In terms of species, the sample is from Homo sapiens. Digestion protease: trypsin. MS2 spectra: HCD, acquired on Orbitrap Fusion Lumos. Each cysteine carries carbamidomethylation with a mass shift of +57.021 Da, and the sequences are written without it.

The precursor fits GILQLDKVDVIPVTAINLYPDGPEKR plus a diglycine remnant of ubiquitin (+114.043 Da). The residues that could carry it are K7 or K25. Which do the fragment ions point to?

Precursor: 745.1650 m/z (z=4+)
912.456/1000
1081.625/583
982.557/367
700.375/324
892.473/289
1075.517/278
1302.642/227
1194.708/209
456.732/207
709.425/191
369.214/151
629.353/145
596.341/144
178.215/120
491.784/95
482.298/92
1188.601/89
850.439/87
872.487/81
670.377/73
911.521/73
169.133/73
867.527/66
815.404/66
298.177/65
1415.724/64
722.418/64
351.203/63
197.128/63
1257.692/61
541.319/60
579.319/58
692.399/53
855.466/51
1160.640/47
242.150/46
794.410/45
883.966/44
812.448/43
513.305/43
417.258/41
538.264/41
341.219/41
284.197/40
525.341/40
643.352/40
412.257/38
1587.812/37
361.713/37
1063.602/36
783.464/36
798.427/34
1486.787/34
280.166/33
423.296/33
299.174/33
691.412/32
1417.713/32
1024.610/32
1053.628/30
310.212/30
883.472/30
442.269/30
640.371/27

y5 at 700.375, y7 at 912.456 and b9 at 982.557 can be matched with the modification on K25, but not with it on K7. The modification lies on K25, hence GILQLDKVDVIPVTAINLYPDGPEK[GG]R.

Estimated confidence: firm, 99%
Explained peaks:
ion	m/z
PV-CO internal	169.133
PV internal	197.128
LQ internal	242.150
PVT-H2O internal	280.166
b3	284.197
PVT internal	298.177
AIN internal	299.174
VIP internal	310.212
INL internal	341.219
PVTA internal	369.214
b4	412.257
y2	417.258
KVDV internal	442.269
y7(2+)	456.732
PVTAI internal	482.298
b9(2+)	491.784
b5	525.341
y8(2+)	538.264
b10(2+)	541.319
PVTAIN internal	596.341
b6	640.371
y4	643.352
y5	700.375
y13(2+)	794.410
y6	815.404
b8	867.527
y15-H2O(2+)	883.472
y15-NH3(2+)	883.966
y15(2+)	892.473
y7	912.456
b9	982.557
a10	1053.628
y8	1075.517
b10	1081.625
y20-H2O(2+)	1160.640
y9	1188.601
b11	1194.708
y10	1302.642
y11	1415.724
y13	1587.812